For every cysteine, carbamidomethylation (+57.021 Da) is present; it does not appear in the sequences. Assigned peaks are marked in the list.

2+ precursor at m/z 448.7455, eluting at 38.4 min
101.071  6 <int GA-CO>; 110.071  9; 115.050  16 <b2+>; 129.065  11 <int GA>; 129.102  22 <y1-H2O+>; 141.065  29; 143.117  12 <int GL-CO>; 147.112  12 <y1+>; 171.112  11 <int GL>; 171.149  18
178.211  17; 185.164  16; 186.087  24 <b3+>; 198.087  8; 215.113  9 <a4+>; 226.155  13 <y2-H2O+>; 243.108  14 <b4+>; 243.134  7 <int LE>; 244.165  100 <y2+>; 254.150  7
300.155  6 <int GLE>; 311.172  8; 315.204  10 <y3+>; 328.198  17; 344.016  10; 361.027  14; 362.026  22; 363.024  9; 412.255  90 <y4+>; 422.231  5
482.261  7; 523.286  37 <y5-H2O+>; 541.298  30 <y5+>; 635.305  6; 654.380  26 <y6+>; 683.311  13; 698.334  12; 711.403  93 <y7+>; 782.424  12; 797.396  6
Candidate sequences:
1. GGAGLEPAPK (0.99)
PTMs: none
Formula: C39H65N11O13
Calculated monoisotopic mass: 895.4763 Da
Precursor mass error: +0.1 ppm
Intensity explained: 69%
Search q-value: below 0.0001
Neutral mass: 895.476 Da
Stretches of unproven order: none

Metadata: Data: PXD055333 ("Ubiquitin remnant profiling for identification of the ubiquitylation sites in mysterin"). The sample was prepared from Homo sapiens. Sample details: strain: HEK293T; material: cells; genotype: mysterin RZ finger mutant (H4509A) overexpression; extract: K-ε-GG ubiquitin remnant peptide enrichment. Cleaved with trypsin. Fragmentation: HCD; instrument: Orbitrap Fusion Lumos.